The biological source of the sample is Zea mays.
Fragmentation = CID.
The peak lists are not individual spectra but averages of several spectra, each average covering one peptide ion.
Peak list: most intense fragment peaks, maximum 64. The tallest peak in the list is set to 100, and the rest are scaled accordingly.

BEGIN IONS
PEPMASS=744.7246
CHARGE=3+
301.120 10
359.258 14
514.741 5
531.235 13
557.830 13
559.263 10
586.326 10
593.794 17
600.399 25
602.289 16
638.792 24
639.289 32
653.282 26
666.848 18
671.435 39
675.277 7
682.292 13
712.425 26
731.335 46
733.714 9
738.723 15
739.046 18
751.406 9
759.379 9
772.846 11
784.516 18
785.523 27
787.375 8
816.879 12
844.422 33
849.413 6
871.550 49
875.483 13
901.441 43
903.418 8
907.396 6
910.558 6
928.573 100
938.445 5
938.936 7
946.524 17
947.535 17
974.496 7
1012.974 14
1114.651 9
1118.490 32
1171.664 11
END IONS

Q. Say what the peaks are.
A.
mz,ion
301.120,int(GWG)
359.258,y3
531.235,b9++
557.830,y10++
586.326,y11++
600.399,y5
602.289,b5
671.435,y6
731.335,b6
738.723,prec-H2O+++
739.046,prec-NH3+++
751.406,y14++
784.516,y7
816.879,b15++
844.422,b7
871.550,y8
901.441,b8
910.558,y9-H2O
928.573,y9
1114.651,y10
1118.490,b10
1171.664,y11

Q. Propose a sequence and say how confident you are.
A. DHHVLEIGC[Carbamidomethyl]GWGSLAIQLVK (confidence 99%)

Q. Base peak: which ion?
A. m/z 928.573 is due to y9, that is, the last 9 residues (GSLAIQLVK), charge 1+.

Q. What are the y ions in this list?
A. y3, y5, y6, y7, y8, y9, y10, y11 and y14.